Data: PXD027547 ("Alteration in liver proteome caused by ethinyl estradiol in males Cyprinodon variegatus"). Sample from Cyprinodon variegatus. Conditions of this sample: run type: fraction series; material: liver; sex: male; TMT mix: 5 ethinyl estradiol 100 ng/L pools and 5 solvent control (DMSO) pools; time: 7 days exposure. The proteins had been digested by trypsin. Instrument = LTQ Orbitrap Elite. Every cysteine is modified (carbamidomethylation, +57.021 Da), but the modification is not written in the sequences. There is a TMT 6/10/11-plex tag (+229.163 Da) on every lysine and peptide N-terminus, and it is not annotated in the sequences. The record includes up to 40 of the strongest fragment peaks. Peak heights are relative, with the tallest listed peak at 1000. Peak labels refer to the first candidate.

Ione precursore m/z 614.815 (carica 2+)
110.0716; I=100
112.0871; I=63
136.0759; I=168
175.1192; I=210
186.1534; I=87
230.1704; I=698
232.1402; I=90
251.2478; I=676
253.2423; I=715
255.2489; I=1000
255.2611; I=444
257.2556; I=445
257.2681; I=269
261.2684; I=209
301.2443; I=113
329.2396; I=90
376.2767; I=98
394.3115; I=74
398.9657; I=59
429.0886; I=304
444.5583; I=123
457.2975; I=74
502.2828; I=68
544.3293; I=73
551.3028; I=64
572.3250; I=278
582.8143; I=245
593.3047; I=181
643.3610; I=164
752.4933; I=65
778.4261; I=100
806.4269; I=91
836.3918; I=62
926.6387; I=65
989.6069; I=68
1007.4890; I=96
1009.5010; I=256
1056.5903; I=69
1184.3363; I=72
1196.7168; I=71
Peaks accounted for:
175.1192 y1 +R
329.2396 b1 +V
457.2975 b2 +Q
572.3250 b3 +D
643.3610 b4 +A
806.4269 b5 +Y
593.3047 y5-CH4SO
836.3918 y7-CH4SO
301.2443 a1
544.3293 a3
778.4261 a5
582.8143 parent-CH4SO++
112.0871 imm(R-NH3)
136.0759 imm(Y)
230.1704 intact tag
Rank 1: VQDAYTM(+15.99)R
Estimated confidence: 99%
Modified residues: oxidation on M7
Chemical formula: C49[13C]4H86N13[15N]O17S
Calculated mass: 1227.6121 Da
Matched intensity: 32%
Protein: Histidine ammonia-lyase (A0A3Q2DZE0)
Organism: Cyprinodon variegatus
Stretches of unproven order: T6-M7